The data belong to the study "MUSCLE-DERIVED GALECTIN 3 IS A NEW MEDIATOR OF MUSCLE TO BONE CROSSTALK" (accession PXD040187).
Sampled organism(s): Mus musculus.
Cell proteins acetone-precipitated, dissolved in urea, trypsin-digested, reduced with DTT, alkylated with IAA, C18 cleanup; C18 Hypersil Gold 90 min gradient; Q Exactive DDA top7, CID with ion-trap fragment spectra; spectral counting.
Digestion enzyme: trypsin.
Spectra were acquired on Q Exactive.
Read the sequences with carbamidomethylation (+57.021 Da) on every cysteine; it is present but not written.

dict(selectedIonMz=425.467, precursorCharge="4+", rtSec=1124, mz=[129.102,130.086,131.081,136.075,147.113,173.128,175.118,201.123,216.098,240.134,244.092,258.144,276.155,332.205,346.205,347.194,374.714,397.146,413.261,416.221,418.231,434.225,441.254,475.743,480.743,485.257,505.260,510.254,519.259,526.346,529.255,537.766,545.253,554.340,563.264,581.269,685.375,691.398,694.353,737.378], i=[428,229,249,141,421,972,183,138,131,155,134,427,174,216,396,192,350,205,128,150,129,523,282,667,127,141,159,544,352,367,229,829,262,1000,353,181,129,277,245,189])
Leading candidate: GRNIIHGSDSVESAEK - firm
PTMs: none
Monoisotopic mass: 1697.8333 Da
Order not fixed by the main ion series: G1-I4
Peaks accounted for: {"y1-H2O+": 129.10, "y1-NH3+": 130.09, "y1+": 147.11, "y2-H2O+": 258.14, "y2+": 276.16, "b6++": 346.21, "y3+": 347.19, "b7++": 374.71, "int HGSD": 397.15, "a4+": 413.26, "b8++": 418.23, "y4+": 434.23, "b4+": 441.25, "b9++": 475.74, "b10-H2O++": 510.25, "b10++": 519.26, "a5+": 526.35, "y5-H2O+": 545.25, "b5+": 554.34, "y5+": 563.26, "b6+": 691.40}